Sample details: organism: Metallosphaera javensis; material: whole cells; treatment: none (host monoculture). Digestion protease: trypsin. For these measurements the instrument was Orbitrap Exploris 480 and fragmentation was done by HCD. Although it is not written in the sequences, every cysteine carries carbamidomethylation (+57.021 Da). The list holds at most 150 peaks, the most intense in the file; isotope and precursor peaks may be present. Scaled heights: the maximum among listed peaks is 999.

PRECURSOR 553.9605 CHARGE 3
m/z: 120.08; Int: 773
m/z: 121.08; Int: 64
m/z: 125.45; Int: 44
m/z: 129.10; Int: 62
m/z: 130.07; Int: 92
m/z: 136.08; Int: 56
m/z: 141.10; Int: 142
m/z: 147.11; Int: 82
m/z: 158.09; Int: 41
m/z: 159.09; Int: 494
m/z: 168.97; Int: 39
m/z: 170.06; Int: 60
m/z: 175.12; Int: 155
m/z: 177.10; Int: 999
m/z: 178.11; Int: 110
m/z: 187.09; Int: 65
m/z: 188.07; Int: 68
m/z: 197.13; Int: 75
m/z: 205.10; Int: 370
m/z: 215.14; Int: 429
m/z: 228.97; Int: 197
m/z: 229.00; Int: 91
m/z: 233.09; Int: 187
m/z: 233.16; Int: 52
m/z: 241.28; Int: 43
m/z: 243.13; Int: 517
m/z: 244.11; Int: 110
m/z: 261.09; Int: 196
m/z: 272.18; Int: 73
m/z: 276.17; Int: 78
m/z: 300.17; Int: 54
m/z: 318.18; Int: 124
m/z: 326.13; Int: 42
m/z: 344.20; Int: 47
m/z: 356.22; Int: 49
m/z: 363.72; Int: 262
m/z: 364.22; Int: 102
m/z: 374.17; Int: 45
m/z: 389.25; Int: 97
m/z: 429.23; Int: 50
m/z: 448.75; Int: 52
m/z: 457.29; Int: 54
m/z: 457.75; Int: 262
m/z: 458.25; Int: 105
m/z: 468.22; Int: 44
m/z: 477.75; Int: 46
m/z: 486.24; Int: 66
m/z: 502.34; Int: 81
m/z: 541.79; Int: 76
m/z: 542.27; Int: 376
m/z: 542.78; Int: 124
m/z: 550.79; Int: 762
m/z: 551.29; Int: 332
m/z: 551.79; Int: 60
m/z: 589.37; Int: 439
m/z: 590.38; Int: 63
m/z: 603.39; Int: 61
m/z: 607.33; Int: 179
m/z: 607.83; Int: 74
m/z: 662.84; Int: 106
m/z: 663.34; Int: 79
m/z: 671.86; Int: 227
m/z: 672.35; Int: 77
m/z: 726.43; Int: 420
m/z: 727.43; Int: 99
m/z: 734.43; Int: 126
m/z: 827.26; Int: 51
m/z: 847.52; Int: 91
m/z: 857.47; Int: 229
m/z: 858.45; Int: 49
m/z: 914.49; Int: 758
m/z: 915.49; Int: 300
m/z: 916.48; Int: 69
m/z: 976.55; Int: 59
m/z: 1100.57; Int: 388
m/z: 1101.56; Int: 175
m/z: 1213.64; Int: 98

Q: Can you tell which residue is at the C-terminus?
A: It is arginine (R).

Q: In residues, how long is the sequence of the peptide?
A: 14 residues in total.

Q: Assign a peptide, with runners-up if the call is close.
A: GFIEIWGMHSLLTR (prob. 99%)

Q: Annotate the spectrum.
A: 120.08 -> imm(F) | 121.08 -> imm(F) isotope | 158.09 -> y1-17 | 159.09 -> imm(W) | 175.12 -> y1 | 177.10 -> a2 | 178.11 -> a2 isotope | 187.09 -> b2-18 | 197.13 -> internal LT-18 | 205.10 -> b2 | 215.14 -> internal LT | 243.13 -> internal IE | 244.11 -> internal WG | 276.17 -> y2 | 300.17 -> b3-18 | 318.18 -> b3 | 326.13 -> internal GMH | 356.22 -> internal IEI | 363.72 -> y6^2+ | 364.22 -> y6^2+ isotope | 389.25 -> y3 | 429.23 -> y7^2+ | 448.75 -> y8-18^2+ | 457.75 -> y8^2+ | 458.25 -> y8^2+ isotope | 486.24 -> internal EIWG | 502.34 -> y4 | 541.79 -> y9-18^2+ | 542.27 -> y9-17^2+ | 542.78 -> y9-17^2+ isotope | 550.79 -> y9^2+ | 551.29 -> y9^2+ isotope | 589.37 -> y5 | 607.33 -> y10^2+ | 607.83 -> y10^2+ isotope | 662.84 -> y11-18^2+ | 663.34 -> y11-18^2+ isotope | 671.86 -> y11^2+ | 726.43 -> y6 | 727.43 -> y6 isotope | 857.47 -> y7 | 914.49 -> y8 | 915.49 -> y8 isotope | 1100.57 -> y9 | 1213.64 -> y10

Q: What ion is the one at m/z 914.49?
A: The ion at m/z 914.49 is y8, corresponding to the last 8 residues (GMHSLLTR), charge 1+.

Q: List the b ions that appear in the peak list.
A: b2 and b3.